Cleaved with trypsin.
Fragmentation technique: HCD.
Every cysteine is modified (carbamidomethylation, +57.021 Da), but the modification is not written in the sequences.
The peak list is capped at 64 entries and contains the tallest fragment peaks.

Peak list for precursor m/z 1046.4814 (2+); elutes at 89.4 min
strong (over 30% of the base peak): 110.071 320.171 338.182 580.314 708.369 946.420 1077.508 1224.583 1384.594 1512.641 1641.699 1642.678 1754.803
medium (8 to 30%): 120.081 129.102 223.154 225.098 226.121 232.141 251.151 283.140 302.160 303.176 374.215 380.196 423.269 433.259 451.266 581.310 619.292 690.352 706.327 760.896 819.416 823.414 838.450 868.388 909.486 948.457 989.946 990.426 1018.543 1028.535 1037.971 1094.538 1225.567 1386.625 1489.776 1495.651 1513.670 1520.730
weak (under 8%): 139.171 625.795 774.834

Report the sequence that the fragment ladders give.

From precursor m/z 1046.4814 and charge 2+, the neutral mass comes to 2090.948 Da.

y series | from C-terminus | start H2O + H+ (19.018):
y2 232.141: +213.123 = maybe G + R, or N + V; order not shown
y3 303.176: +71.035 = A
y4 374.215: +71.039 = A
y6 619.292: +245.077 = maybe M + N; order not shown
y7 706.327: +87.035 = S
y8 819.416: +113.089 = L/I
y9 948.457: +129.041 = E
y10 1077.508: +129.051 = E
y11 1224.583: +147.075 = F
y12 1384.594: +160.011 = C(+57.02)
y13 1512.641: +128.047 = Q
y14 1641.699: +129.058 = E
y15 1754.803: +113.104 = L/I
Delta mass, final y ion to intact peptide (MH+): 337.15 = a gap of unknown composition

The b series is read from the N-terminus and starts from a proton (1.007):
b? 338.182: +337.175 = a gap of unknown composition
b? 451.266: +113.084 = L/I
b? 580.314: +129.048 = E
b? 708.369: +128.055 = Q
b? 868.388: +160.019 = C(+57.02)
b? 1386.625: +518.237 = a gap of unknown composition

Together the steps give (337.175 Da)LEQCFEELS(245.077 Da)AA(213.123 Da), with each open stretch written as its mass. L stands for leucine or isoleucine, which have the same mass.

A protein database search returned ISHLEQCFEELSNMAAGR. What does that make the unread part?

ISH weighs 337.175, for the gap of 337.175.
NM weighs 245.083, for the gap of 245.077.
GR weighs 213.123, for the gap of 213.123.
Peptide mass: 2090.951 Da (calculated).

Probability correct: 0.99
Labelled peaks:
| m/z | ion |
|---|---|
| 110.071 | immonium H |
| 120.081 | immonium F |
| 223.154 | HL-CO internal |
| 225.098 | SH internal |
| 232.141 | y2 |
| 251.151 | HL internal |
| 303.176 | y3 |
| 320.171 | b3-H2O |
| 338.182 | b3 |
| 374.215 | y4 |
| 380.196 | HLE internal |
| 423.269 | a4 |
| 433.259 | b4-H2O |
| 451.266 | b4 |
| 580.314 | b5 |
| 619.292 | y6 |
| 690.352 | b6-H2O |
| 706.327 | y7 |
| 708.369 | b6 |
| 819.416 | y8 |
| 868.388 | b7 |
| 946.420 | y16++ |
| 948.457 | y9 |
| 989.946 | y17++ |
| 1037.971 | p-NH3++ |
| 1077.508 | y10 |
| 1224.583 | y11 |
| 1384.594 | y12 |
| 1386.625 | b11 |
| 1495.651 | y13-NH3 |
| 1512.641 | y13 |
| 1641.699 | y14 |
| 1754.803 | y15 |